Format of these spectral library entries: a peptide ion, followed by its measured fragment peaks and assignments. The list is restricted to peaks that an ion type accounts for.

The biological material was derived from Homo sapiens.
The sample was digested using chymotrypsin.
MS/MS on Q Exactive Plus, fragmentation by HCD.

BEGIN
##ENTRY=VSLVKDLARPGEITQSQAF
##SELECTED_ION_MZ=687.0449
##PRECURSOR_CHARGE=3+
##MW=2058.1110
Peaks
(101.07 24) "immonium Q"
(102.06 15) "immonium E"
(120.08 88) "immonium F"
(155.08 7) "int. PG"
(166.09 100) "y1"
(187.11 14) "b2"
(198.09 11) "int. QS-H2O"
(201.12 10) "int. SL"
(215.14 8) "int. IT"
(216.10 15) "int. QS"
(237.12 42) "y2"
(282.18 19) "b3-H2O"
(284.12 7) "int. PGE"
(300.19 15) "b3"
(371.26 8) "a4"
(399.26 8) "b4"
(633.36 23) "b12++"
(689.91 31) "b13++"
(731.42 22) "b14-H2O++"
(740.43 36) "b14++"
(795.45 9) "b15-H2O++"
(795.93 11) "b15-NH3++"
(804.46 34) "b15++"
(838.96 19) "b16-H2O++"
(839.47 22) "b16-NH3++"
(847.97 16) "b16++"
(902.99 10) "b17-H2O++"
(912.00 15) "b17++"
(982.59 10) "b9"
END
Estimated confidence: confident

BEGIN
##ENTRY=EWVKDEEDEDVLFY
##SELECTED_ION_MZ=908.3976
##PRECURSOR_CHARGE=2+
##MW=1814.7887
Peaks
(102.06 8) "a1"
(120.08 100) "immonium F"
(136.08 17) "immonium Y"
(159.09 10) "immonium W"
(182.08 18) "y1"
(217.08 3) "int. DE-CO"
(233.16 20) "int. LF-CO"
(245.08 12) "int. DE"
(261.16 17) "int. LF"
(288.13 5) "a2"
(298.12 10) "b2-H2O"
(316.13 11) "b2"
(328.19 3) "int. DVL"
(329.15 57) "y2"
(360.10 7) "int. DED"
(397.18 8) "b3-H2O"
(489.14 4) "int. DEED"
(629.25 7) "b10-H2O++"
(638.25 22) "b10++"
(640.30 5) "b5-H2O"
(769.35 5) "b6-H2O"
(787.37 4) "b6"
(898.39 8) "b7-H2O"
(899.40 5) "precursor-H2O++"
(1013.42 8) "b8-H2O"
(1031.43 6) "b8"
(1257.49 11) "b10-H2O"
(1275.50 46) "b10"
(1356.56 6) "b11-H2O"
(1374.57 20) "b11"
(1487.67 9) "b12"
END
Estimated confidence: confident

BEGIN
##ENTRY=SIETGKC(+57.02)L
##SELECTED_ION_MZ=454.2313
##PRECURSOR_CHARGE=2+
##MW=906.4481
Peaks
(102.06 3) "immonium E"
(132.10 2) "y1"
(133.04 1) "immonium C(cam)"
(173.13 100) "a2"
(186.12 16) "int. GK"
(201.12 18) "b2"
(274.12 1) "y2-H2O"
(287.17 4) "int. TGK"
(292.13 9) "y2"
(330.16 2) "b3"
(346.15 2) "int. GKC(+57.02)"
(416.21 2) "int. ETGK"
(420.23 3) "y3"
(447.20 4) "int. TGKC(+57.02)"
(477.25 6) "y4"
(560.29 1) "y5-H2O"
(578.30 9) "y5"
(689.33 13) "y6-H2O"
(707.34 14) "y6"
END
Estimated confidence: confident